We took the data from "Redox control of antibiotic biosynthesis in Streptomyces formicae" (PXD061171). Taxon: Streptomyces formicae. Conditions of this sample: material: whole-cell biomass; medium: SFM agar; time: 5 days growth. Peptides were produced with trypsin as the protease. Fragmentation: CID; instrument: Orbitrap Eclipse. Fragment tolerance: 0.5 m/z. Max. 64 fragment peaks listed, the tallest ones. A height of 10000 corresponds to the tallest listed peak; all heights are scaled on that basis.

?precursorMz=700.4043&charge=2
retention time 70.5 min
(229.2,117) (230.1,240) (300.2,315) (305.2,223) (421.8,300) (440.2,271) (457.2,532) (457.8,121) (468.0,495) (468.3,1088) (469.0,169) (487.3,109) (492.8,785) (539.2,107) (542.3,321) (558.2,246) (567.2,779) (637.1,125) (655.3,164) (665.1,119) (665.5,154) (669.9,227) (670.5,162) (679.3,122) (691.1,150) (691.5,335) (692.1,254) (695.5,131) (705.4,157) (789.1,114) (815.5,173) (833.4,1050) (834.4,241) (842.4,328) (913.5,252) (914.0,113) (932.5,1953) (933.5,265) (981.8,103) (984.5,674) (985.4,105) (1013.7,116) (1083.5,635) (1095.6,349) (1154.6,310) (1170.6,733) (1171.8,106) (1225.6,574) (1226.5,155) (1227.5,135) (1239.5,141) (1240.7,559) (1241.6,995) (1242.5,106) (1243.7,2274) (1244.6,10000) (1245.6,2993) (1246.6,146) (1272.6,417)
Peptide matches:
1. (tmtpro)-YVQFAAVAAR: 0.99
Mods: a TMTpro tag on the N-terminus
Molecular formula: C59[13C]7H103N15[15N]2O16
Backbone bonds with an ion: 8 of 9
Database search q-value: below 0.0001
Precursor neutral mass: 1398.794 Da
Stretches of unproven order: Q3-F4
Fragment assignments:
(229.2,117)(unassigned) (230.1,240)(unassigned) (300.2,315)(y(3)-NH3) (305.2,223)(unassigned) (421.8,300)(unassigned) (440.2,271)(a(1)) (457.2,532)(unassigned) (457.8,121)(unassigned) (468.0,495)(unassigned) (468.3,1088)(b(1)) (469.0,169)(unassigned) (487.3,109)(unassigned) (492.8,785)(unassigned) (539.2,107)(unassigned) (542.3,321)(unassigned) (558.2,246)(y(6)) (567.2,779)(b(2)) (637.1,125)(unassigned) (655.3,164)(unassigned) (665.1,119)(unassigned) (665.5,154)(unassigned) (669.9,227)(unassigned) (670.5,162)(unassigned) (679.3,122)(unassigned) (691.1,150)(unassigned) (691.5,335)(p-H2O^2) (692.1,254)(unassigned) (695.5,131)(unassigned) (705.4,157)(unassigned) (789.1,114)(unassigned) (815.5,173)(unassigned) (833.4,1050)(y(8)) (834.4,241)(y(8)+i) (842.4,328)(b(4)) (913.5,252)(b(5)) (914.0,113)(unassigned) (932.5,1953)(y(9)) (933.5,265)(y(9)+i) (981.8,103)(unassigned) (984.5,674)(b(6)) (985.4,105)(b(6)+i) (1013.7,116)(unassigned) (1083.5,635)(b(7)) (1095.6,349)(unassigned) (1154.6,310)(b(8)) (1170.6,733)(unassigned) (1171.8,106)(unassigned) (1225.6,574)(b(9)) (1226.5,155)(b(9)+i) (1227.5,135)(unassigned) (1239.5,141)(unassigned) (1240.7,559)(unassigned) (1241.6,995)(unassigned) (1242.5,106)(unassigned) (1243.7,2274)(unassigned) (1244.6,10000)(unassigned) (1245.6,2993)(unassigned) (1246.6,146)(unassigned) (1272.6,417)(unassigned)